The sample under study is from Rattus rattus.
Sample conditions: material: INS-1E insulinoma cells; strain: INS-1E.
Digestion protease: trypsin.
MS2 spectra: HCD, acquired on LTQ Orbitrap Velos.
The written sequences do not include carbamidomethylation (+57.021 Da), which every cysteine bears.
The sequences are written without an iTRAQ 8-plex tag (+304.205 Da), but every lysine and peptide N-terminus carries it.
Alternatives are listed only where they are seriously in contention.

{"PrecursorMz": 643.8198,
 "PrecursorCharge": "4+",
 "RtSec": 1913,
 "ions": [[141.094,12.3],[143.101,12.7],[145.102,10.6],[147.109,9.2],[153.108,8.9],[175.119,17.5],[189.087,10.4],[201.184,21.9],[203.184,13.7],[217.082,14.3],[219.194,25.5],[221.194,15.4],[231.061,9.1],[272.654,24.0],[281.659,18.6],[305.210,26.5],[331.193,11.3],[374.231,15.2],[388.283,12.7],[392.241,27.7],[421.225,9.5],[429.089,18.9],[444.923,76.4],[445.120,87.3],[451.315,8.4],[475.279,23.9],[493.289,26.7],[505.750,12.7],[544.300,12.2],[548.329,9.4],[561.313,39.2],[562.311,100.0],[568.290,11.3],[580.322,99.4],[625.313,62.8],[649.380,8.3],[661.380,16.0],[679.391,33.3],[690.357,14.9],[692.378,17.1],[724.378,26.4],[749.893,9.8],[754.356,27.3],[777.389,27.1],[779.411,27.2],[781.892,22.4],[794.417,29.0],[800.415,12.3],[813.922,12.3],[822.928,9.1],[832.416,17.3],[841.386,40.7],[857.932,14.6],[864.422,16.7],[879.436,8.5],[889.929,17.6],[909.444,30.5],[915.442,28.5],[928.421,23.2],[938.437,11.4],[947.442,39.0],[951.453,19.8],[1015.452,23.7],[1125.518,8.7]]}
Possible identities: {"STSVDDTDKSSSEGFM[Oxidation]VR": "very high"}
Precursor error: -3.2 ppm | Share of listed intensity explained: 71% | Bond coverage: 16 of 17 | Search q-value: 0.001
Interpreted peaks: y1 (175.12), y3 (421.23), y4 (568.29), y5 (625.31), y6 (754.36), y7 (841.39), y8 (928.42), y9 (1015.45), y10 2+ (724.38), y11 2+ (781.89), y12 2+ (832.42), y13 2+ (889.93), y14 2+ (947.44), b1 (392.24), b2 (493.29), b3 (580.32), b4 (679.39), b5 (794.42), b6 (909.44), b8 (1125.52), b9 2+ (779.41), b10 2+ (822.93), y5-CH4SO (561.31), y6-CH4SO (690.36), y7-CH4SO (777.39), y8-CH4SO (864.42), y9-CH4SO (951.45), y10-CH4SO 2+ (692.38), y11-CH4SO 2+ (749.89), y12-CH4SO 2+ (800.42), y14-CH4SO 2+ (915.44), y14-H2O 2+ (938.44), b2-H2O (475.28), b3-H2O (562.31), b4-H2O (661.38), b10-H2O 2+ (813.92), b11-NH3 2+ (857.93), int(TS) (189.09), int(DT) (217.08), int(DD) (231.06), int(DK) (548.33), int(TDK) (649.38), tag ion (305.21)